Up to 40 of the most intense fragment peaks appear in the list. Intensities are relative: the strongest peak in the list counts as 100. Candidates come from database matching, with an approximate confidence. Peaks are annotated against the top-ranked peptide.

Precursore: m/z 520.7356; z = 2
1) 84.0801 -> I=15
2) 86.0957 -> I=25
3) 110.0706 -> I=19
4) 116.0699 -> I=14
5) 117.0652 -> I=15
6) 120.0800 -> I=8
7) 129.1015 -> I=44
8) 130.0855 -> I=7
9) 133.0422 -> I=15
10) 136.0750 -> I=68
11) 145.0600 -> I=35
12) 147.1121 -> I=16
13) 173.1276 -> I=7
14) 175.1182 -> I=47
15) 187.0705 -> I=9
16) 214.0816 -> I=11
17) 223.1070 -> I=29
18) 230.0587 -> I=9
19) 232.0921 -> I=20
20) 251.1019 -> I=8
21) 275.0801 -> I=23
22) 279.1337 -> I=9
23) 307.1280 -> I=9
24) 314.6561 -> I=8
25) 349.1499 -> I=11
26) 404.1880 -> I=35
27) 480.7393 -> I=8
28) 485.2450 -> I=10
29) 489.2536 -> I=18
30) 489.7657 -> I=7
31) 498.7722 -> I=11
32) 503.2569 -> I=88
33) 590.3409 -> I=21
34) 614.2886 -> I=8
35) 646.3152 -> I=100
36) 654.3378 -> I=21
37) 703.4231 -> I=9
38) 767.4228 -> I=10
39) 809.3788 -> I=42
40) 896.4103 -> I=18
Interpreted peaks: {"y1 +R": 175.1182, "y5": 646.3152, "y6 +Y": 809.3788, "y7 +S": 896.4103, "b2 +SG": 145.0600, "b3 +S": 232.0921, "y5-H2O(2+)": 314.6561, "b3-H2O": 214.0816, "a2": 117.0652, "internal SY-CO": 223.1070, "internal SY": 251.1019, "immonium Y": 136.0750}
Possible peptides:
* SGSYEVNER, probability 99%
Mods: none; Theoretical neutral mass: 1039.4571 Da; Error: -0.4 ppm; Intensity explained: 45%; Bonds covered: 4 of 8; From protein: OmpA-like domain-containing protein (CTI16_00905, A0AAJ3V961); Species: Prevotella intermedia; Measured neutral mass: 1039.457 Da; Residues whose order the peaks leave open: S1-G2, E5-E8

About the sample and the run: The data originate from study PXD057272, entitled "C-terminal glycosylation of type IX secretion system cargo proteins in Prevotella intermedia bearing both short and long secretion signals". This sample is of Prevotella intermedia ATCC 25611 = DSM 20706 origin. Sample conditions: strain: ATCC 25611; medium: brain-heart infusion and tryptic soy broth with hemin, vitamin K and cysteine; time: 24 h growth. Enzyme: trypsin. The measurements were made on Orbitrap Fusion Lumos.